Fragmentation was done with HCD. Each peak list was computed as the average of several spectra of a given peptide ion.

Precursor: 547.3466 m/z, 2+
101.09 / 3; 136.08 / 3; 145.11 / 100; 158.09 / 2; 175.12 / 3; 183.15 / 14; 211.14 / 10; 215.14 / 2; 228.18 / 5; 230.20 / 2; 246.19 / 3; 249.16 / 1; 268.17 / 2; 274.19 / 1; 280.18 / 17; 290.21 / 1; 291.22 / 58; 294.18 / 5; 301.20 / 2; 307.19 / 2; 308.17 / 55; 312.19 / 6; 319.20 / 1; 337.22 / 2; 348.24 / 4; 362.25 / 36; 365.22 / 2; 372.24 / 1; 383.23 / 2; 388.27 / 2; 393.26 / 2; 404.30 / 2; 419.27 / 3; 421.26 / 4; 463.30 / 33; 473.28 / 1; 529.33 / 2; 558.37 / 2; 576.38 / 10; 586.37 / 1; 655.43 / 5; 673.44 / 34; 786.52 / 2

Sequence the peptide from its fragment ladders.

The precursor m/z of 547.3466 at charge 2+ translates to a neutral mass of 1092.679 Da.

The y ladder begins at 19.018 (water plus a proton) and is read from the C-terminus:
y1 291.22: +272.20 = K(+144.10)
y2 362.25: +71.03 = A
y3 463.30: +101.05 = T
y4 576.38: +113.08 = L/I
y5 673.44: +97.06 = P
y6 786.52: +113.08 = L/I
The gap from the last y ion to the whole peptide (MH+) is 307.17, which corresponds to Y with the terminal +144.10

b series from the N-terminal end, starting value H+ (1.007):
b1 308.17: +307.16 = Y with the terminal +144.10
b2 421.26: +113.09 = L/I

The matched peptide is [iTRAQ4plex]-YIPLTAK[iTRAQ4plex], calculated mass 1092.679 Da. The ladders do not distinguish L from I.

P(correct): 0.99
Peak assignments: 291.22: y1 | 362.25: y2 | 463.30: y3 | 576.38: y4 | 673.44: y5 | 337.22: y5^2+ | 786.52: y6 | 308.17: b1 | 421.26: b2 | 274.19: y1-NH3 | 558.37: y4-H2O | 655.43: y5-H2O | 280.18: a1 | 393.26: a2 | 183.15: int IP-CO | 211.14: int IP | 215.14: int LT | 294.18: int PLT-H2O | 312.19: int PLT | 383.23: int PLTA | 136.08: Imm-Y | 145.11: tag ion